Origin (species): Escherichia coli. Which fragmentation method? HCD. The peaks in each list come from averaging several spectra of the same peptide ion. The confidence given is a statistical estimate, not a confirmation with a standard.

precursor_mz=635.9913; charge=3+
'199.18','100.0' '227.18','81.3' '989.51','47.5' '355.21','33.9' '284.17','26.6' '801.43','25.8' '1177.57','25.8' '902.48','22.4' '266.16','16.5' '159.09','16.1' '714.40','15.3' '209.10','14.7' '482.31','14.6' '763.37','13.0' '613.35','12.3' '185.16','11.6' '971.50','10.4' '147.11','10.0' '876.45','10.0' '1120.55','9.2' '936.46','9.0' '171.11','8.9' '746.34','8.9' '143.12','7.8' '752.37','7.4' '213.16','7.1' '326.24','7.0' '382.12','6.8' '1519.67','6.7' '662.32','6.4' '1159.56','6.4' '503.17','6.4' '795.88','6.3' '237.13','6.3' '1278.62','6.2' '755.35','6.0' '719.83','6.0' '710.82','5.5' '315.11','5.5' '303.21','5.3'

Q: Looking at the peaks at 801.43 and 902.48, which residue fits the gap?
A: The match is threonine (T): gap 101.05, residue mass 101.05.

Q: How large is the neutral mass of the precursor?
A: Result 1904.952 Da; calc: (m/z − 1.00728) × 3.

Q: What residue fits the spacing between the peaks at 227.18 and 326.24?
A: The separation is 99.06, consistent with valine (V) at residue mass 99.07.

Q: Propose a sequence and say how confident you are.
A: ILVAC(cam)GT(me)GMSTSTMI(me)AHK
Confidence in the match: 99%
Alternative assignments: none

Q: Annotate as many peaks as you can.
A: y1 = 147.11, y2 = 284.17, y3 = 355.21, y4 = 482.31, y5 = 613.35, y6 = 714.40, y7 = 801.43, y8 = 902.48, y9 = 989.51, y10 = 1120.55, y11 = 1177.57, y14(2+) = 755.35, b2 = 227.18, b3 = 326.24, y2-H2O = 266.16, y9-H2O = 971.50, y11-H2O = 1159.56, y14-H2O(2+) = 746.34, a2 = 199.18, int VA-CO = 143.12, int VA = 171.11, int LV-CO = 185.16, int AH = 209.10, int LV = 213.16

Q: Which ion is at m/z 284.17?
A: The signal at m/z 284.17 corresponds to y2, namely the last 2 residues (HK), charge 1+.

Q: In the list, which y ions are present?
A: y1, y2, y3, y4, y5, y6, y7, y8, y9, y10, y11 and y14.

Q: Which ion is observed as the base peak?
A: The ion a2 accounts for m/z 199.18: the first 2 residues (IL), charge 1+, minus CO.

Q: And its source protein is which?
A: Putative phosphotransferase enzyme IIB component SgcB (sgcB, P58035), residues 4 to 21.